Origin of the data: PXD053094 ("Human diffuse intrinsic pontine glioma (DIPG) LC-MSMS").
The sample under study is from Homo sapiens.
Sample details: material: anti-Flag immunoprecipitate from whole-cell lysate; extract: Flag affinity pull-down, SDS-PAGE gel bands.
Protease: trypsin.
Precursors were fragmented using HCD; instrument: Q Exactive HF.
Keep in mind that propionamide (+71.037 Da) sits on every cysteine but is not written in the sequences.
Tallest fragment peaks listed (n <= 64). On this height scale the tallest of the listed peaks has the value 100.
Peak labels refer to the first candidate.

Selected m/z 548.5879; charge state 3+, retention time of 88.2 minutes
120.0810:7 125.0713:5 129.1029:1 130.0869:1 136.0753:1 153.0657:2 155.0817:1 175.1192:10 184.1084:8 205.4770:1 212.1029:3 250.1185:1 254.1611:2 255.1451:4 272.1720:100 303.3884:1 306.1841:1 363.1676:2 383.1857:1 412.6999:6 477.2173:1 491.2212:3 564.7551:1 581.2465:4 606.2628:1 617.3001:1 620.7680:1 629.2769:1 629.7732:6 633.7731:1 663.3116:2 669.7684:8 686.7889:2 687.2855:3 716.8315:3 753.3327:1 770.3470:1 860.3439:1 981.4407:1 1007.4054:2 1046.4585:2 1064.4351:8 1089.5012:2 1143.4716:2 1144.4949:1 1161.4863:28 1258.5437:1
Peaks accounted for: no assignments
Best hit: unassigned
Measured neutral mass: 1642.742 Da